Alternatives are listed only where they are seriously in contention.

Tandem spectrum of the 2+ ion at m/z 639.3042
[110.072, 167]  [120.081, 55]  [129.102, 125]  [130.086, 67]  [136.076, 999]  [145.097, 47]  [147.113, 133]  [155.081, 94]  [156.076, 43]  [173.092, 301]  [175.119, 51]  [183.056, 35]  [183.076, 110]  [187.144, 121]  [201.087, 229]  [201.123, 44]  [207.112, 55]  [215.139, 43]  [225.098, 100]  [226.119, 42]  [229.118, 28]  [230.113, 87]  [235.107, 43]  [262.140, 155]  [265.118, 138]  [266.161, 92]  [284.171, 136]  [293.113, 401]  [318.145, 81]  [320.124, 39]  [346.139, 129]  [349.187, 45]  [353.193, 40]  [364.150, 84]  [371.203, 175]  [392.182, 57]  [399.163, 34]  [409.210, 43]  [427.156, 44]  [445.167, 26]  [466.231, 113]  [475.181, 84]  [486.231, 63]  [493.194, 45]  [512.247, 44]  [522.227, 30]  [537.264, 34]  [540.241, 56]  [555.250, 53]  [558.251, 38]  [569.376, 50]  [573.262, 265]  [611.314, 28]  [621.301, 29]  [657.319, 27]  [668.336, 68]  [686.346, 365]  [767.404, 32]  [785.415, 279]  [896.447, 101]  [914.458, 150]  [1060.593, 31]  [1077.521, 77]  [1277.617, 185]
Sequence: EAYEVLSDSHK (confident)
Mods: none; Molecular formula: C55H84N14O21; Mass error: +0.2 ppm; Matched intensity: 76%; Bonds covered: 9 of 10; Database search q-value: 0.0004; Measured neutral mass: 1276.594 Da
Interpreted peaks:
[110.072, 167] [H immonium]  [120.081, 55] [none]  [129.102, 125] [y(1)-18]  [130.086, 67] [y(1)-17]  [136.076, 999] [Y immonium]  [145.097, 47] [none]  [147.113, 133] [y(1)]  [155.081, 94] [none]  [156.076, 43] [none]  [173.092, 301] [a(2)]  [175.119, 51] [none]  [183.056, 35] [none]  [183.076, 110] [b(2)-18]  [187.144, 121] [none]  [201.087, 229] [b(2)]  [201.123, 44] [int(LS)]  [207.112, 55] [int(AY-28)]  [215.139, 43] [none]  [225.098, 100] [int(SH)]  [226.119, 42] [none]  [229.118, 28] [int(EV)]  [230.113, 87] [none]  [235.107, 43] [int(AY)]  [262.140, 155] [none]  [265.118, 138] [int(YE-28)]  [266.161, 92] [y(2)-18]  [284.171, 136] [y(2)]  [293.113, 401] [int(YE)]  [318.145, 81] [none]  [320.124, 39] [none]  [346.139, 129] [b(3)-18]  [349.187, 45] [none]  [353.193, 40] [y(3)-18]  [364.150, 84] [b(3)]  [371.203, 175] [y(3)]  [392.182, 57] [int(YEV)]  [399.163, 34] [none]  [409.210, 43] [none]  [427.156, 44] [int(SDSH)]  [445.167, 26] [none]  [466.231, 113] [none]  [475.181, 84] [b(4)-18]  [486.231, 63] [y(4)]  [493.194, 45] [b(4)]  [512.247, 44] [none]  [522.227, 30] [none]  [537.264, 34] [none]  [540.241, 56] [none]  [555.250, 53] [y(5)-18]  [558.251, 38] [none]  [569.376, 50] [none]  [573.262, 265] [y(5)]  [611.314, 28] [none]  [621.301, 29] [none]  [657.319, 27] [none]  [668.336, 68] [y(6)-18]  [686.346, 365] [y(6)]  [767.404, 32] [y(7)-18]  [785.415, 279] [y(7)]  [896.447, 101] [y(8)-18]  [914.458, 150] [y(8)]  [1060.593, 31] [none]  [1077.521, 77] [y(9)]  [1277.617, 185] [none]

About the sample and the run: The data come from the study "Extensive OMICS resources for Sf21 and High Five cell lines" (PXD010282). Species listed for the study: Spodoptera frugiperda and Trichoplusia ni. Sample conditions: strain: Sf21; material: cells; extract: tryptic peptides, high pH reversed-phase prefractionated; method: MaxQuant Andromeda peak list, HCD FTMS. Digestion: trypsin. Note that fragments of known charge are reported as if singly charged.